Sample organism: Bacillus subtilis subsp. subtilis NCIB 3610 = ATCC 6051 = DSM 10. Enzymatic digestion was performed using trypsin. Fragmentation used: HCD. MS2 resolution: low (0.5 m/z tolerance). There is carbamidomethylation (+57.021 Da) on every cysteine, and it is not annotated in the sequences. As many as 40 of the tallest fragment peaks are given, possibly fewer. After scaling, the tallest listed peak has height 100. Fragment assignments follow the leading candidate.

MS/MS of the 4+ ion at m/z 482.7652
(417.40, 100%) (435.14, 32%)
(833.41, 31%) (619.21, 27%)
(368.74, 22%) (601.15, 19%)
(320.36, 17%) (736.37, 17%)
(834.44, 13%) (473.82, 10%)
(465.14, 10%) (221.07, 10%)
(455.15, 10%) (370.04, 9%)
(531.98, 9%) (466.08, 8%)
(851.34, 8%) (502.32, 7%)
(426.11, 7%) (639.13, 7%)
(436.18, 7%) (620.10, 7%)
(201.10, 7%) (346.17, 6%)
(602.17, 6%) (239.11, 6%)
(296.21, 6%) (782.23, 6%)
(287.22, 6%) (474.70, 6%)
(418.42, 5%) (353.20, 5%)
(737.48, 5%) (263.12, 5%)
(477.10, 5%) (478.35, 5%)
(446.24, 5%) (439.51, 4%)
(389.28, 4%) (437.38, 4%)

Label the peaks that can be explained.
389.28 y3+ +TLR; 502.32 y4+ +L; 320.36 y5++ +H; 736.37 y6+ +P; 368.74 y6++; 833.41 y7+ +P; 417.40 y7++; 473.82 y8++ +I; 435.14 b3+ +RYD; 619.21 b5+ +PS; 782.23 b6+ +Y; 601.15 b5-H2O+; 851.34 b7-H2O+; 436.18 b3+ M+1; 620.10 b5+ M+1; 737.48 y6+ M+1; 834.44 y7+ M+1

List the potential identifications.
RYDPSYSLIPPHLTLR
Assignment confidence: 99%

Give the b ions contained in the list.
b3, b5 and b6.

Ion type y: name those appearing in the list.
y3, y4, y5, y6, y7 and y8.

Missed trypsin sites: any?
The peptide has 1, after R1.

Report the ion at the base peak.
The m/z 417.40 peak is y7++, meaning the last 7 residues (PPHLTLR), charge 2+.